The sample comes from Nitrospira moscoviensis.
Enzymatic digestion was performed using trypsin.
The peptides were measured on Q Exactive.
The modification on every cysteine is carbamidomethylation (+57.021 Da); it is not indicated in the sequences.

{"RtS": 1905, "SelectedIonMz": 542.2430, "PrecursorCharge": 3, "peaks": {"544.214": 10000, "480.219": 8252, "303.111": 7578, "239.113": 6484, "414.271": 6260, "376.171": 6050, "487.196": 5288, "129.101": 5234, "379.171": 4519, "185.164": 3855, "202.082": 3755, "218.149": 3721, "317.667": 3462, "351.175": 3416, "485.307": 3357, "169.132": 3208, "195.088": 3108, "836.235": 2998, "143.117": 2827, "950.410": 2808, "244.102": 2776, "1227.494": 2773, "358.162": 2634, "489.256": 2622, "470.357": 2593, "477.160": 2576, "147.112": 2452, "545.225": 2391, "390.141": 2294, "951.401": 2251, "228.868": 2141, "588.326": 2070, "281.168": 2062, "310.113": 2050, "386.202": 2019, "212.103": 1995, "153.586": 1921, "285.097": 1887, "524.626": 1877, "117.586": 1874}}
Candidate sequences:
* LVGHDGMGGSGLGPSHM[+15.9949] - probable
Molecular formula: C66H105N21O23S2; Mass error: -3.8 ppm; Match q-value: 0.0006
Peak annotations: 185.164 -> a(2)+; 202.082 -> internal-GGS; 212.103 -> y(4)-CH4SO++; 239.113 -> y(2)-CH4SO+; 244.102 -> y(4)++; 303.111 -> y(2)+; 310.113 -> internal-GHD; 379.171 -> internal-GPSH; 390.141 -> y(3)+; 480.219 -> y(5)-CH4SO+; 487.196 -> y(4)+; 544.214 -> y(5)+; 950.410 -> b(11)-H2O+